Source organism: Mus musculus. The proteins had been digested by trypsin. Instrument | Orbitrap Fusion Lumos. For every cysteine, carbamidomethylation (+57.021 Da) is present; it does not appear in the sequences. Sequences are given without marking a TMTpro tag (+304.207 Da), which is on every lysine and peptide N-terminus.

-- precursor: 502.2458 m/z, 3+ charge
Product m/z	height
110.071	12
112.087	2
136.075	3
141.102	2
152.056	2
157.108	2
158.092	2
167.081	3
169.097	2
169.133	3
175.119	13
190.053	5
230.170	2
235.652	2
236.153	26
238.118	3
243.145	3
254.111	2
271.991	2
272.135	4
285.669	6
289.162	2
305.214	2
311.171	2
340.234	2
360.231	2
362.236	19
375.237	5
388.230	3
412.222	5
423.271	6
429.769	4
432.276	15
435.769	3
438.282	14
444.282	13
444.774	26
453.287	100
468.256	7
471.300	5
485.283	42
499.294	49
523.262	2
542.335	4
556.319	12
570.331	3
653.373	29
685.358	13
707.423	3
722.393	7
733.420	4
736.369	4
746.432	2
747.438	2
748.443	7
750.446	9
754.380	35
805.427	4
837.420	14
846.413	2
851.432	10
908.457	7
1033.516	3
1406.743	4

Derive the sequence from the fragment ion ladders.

The precursor has m/z 502.2458 and charge 3+, which gives a neutral mass of 1503.716 Da.

Reading from the C-terminal end, the y series starts at water plus a proton (19.018):
y1 175.119: +156.101 = R
y2 289.162: +114.043 = N
y3 388.230: +99.068 = V
y4 485.283: +97.053 = P
y5 556.319: +71.036 = A
y6 653.373: +97.054 = P
Between the last y ion and the whole peptide (MH+): 851.35 = a stretch that the mass alone does not identify

b series | from N-terminus | start H+ (1.007):
b1 362.236: +361.229 = G with the terminal +304.21
b2 499.294: +137.058 = H
b3 570.331: +71.037 = A
b4 685.358: +115.027 = D

Across the two ladders, b 685.358 to the complement of y 653.373: 167.00 = S(+79.97)

Matched peptide: GHADS[+79.9663]PAPVNR. Calculated mass: 1503.716 Da.

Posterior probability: 99%
Marked peaks: b2+ = 499.294, y4+ = 485.283, b5-H3PO4+ = 754.380, y6+ = 653.373, b1+ = 362.236, y8-H3PO4+ = 837.420, y1+ = 175.119, b4+ = 685.358, imm H = 110.071, y5+ = 556.319, b6-H3PO4+ = 851.432, y9-H3PO4+ = 908.457, y7-H3PO4+ = 722.393, y4-NH3+ = 468.256, b3++ = 285.669, a2+ = 471.300, a3+ = 542.335, y2-NH3+ = 272.135, b3+ = 570.331, y4++ = 243.145, y3+ = 388.230, intact tag = 305.214, int PA-CO = 141.102, imm R-NH3 = 112.087, y10-H3PO4++ = 523.262, y2+ = 289.162, y1-H2O+ = 157.108, int PVN = 311.171, int PA = 169.097, y1-NH3+ = 158.092